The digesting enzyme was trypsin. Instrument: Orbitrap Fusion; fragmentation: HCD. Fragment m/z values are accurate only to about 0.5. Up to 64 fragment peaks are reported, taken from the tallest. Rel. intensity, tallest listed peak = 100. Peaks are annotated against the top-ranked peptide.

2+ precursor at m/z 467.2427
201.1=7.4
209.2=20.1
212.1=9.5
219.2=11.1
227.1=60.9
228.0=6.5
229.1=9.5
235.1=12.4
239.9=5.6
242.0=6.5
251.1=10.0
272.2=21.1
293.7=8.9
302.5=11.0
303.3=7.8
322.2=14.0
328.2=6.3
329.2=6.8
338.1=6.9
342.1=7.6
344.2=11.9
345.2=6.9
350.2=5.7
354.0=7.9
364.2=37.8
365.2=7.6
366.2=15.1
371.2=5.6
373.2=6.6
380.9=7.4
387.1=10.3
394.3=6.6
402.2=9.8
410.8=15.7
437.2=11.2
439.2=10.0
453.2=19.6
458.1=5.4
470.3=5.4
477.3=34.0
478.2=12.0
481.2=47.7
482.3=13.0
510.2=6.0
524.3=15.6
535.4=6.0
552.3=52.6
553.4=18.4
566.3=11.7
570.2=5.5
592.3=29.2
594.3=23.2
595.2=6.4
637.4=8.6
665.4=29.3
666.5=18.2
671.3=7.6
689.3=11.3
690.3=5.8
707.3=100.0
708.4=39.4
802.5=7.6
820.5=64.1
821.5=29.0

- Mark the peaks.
  y3	364.2
y4	477.3
y5	592.3
y6	707.3
y7	820.5
y7(2+)	410.8
b3	342.1
b5	570.2
b2-H2O	209.2
b4-H2O	439.2
b5-H2O	552.3
y2 or b2	227.1
b6-H2O or y6-H2O	689.3
y3 M+1	365.2
y4 M+1	478.2
b5-H2O M+1	553.4
y6 M+1	708.4
y7 M+1	821.5

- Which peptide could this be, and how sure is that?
  ILDDLHAH
Probability: 99%
Runners-up: n/a